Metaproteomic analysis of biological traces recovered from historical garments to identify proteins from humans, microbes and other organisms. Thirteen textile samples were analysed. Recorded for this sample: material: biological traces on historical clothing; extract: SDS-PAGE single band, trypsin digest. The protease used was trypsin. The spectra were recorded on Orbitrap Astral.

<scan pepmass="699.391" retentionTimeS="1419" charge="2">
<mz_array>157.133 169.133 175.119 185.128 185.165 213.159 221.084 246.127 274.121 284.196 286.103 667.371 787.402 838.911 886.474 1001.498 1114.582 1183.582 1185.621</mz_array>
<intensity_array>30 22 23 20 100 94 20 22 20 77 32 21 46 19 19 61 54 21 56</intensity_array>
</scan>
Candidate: VIAIDVNEQQLR - 99%
PTMs: none; Elemental formula: C60H104N18O20; Bonds covered: 6 of 11; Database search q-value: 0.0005; Neutral mass: 1396.767 Da
Annotated peaks: 175.119 y1, 787.402 y6, 886.474 y7, 1001.498 y8, 1114.582 y9, 1185.621 y10, 213.159 b2, 284.196 b3, 185.165 a2, 157.133 int IA-CO, 185.128 int IA